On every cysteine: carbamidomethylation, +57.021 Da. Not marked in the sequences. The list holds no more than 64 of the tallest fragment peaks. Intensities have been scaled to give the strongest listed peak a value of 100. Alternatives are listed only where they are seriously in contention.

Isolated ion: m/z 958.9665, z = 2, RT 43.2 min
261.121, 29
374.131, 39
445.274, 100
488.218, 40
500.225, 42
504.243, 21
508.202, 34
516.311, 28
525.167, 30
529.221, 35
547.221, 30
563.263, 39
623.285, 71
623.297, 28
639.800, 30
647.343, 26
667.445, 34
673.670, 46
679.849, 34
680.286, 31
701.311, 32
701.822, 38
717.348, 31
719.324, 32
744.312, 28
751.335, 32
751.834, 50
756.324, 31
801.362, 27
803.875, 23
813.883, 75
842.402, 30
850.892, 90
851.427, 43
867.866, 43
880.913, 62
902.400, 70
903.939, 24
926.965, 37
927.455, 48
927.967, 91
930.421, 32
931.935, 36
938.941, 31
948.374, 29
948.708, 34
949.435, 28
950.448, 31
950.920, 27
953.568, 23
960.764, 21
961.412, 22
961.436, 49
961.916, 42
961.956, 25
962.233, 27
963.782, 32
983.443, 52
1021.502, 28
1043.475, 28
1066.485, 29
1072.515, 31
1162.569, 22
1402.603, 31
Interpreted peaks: 445.27 is y5+; 504.24 is b5+; 516.31 is y6+; 623.30 is b6-H2O+; 647.34 is y7+; 701.31 is b12++; 756.32 is b7+; 880.91 is y16++; 926.97 is precursor-CH4SO++; 950.45 is precursor-NH3++; 983.44 is b9+; 1066.49 is b10-H2O+
Assignment: GVM(ox)LSHDNITWMAGAVAK
Confidence: probable, 90%
Mods: oxidation on M3
Error: -5.2 ppm
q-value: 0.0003
Neutral mass: 1915.918 Da
Stretches of unproven order: G1-V2, M3-S5, H6-D7, N8-I9, T10-W11, G14-K18

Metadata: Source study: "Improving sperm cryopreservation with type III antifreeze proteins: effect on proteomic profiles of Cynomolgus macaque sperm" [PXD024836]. The sample: organism: Macaca fascicularis; material: sperm. Digestion: trypsin. Run on timsTOF Pro.